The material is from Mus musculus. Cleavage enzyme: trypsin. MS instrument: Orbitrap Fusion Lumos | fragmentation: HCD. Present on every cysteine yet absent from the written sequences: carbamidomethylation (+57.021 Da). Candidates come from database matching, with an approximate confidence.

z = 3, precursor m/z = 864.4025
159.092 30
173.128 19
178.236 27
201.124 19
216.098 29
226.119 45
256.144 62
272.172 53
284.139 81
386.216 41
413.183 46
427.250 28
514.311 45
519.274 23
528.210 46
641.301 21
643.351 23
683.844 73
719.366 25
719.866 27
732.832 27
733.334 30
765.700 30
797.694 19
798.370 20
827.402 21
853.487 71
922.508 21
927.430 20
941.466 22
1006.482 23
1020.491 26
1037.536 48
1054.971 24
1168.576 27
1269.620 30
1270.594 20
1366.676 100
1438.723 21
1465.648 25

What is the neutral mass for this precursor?
Mass (neutral) 2590.186 Da, computed as (m/z − 1.00728) × 3.

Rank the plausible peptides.
LSPWEDLSQAPTMDS(+79.97)PLEKNPR
Assignment confidence: confident
Lower-ranked matches: n/a

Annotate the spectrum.
y12-H3PO4+ 1366.676
int. PW 284.139
y12-H3PO4++ 683.844
y7+ 853.487
int. PW-CO 256.144
y2+ 272.172
y9-H3PO4+ 1037.536
int. PWE 413.183
int. PWED 528.210
y4+ 514.311
y3+ 386.216
immonium W 159.092
y11-H3PO4+ 1269.620
y12++ iso1 733.334
int. SQ 216.098
y7++ 427.250
y12++ 732.832
y10-H3PO4+ 1168.576
y13-H3PO4++ iso1 719.866
y8+ 1020.491
y13-H3PO4++ 719.366
y5+ 643.351
y9-H3PO4++ 519.274
y8-H3PO4+ 922.508
y20+++ 797.694
b2+ 201.124
a2+ 173.128